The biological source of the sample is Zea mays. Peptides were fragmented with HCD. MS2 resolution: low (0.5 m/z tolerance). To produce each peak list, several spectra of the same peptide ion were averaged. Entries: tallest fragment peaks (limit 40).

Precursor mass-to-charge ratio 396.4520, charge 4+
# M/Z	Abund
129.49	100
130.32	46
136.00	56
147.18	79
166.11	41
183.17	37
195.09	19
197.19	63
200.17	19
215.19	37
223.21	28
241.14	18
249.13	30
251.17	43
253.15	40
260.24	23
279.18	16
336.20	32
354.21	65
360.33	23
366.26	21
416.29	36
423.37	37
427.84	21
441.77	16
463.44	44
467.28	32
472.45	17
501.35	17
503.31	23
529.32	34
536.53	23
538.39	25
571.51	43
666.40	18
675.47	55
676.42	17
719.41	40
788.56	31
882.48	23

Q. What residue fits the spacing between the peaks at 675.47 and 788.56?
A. The residue matching the gap of 113.09 is leucine or isoleucine (L/I), residue mass 113.08.

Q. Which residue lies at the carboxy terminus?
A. Lysine, K.

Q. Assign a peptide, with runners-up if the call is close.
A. AQEISEHIHDYIK - 0.99

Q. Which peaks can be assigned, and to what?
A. y1 at 147.18, y2 at 260.24, y3 at 423.37, y4 at 538.39, y5 at 675.47, y6 at 788.56, y7++ at 463.44, y9++ at 571.51, b2 at 200.17, b5 at 529.32, b2-NH3 at 183.17, a5 at 501.35, imm(Y) at 136.00, y5 isotope at 676.42

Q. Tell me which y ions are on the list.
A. y1, y2, y3, y4, y5, y6, y7 and y9.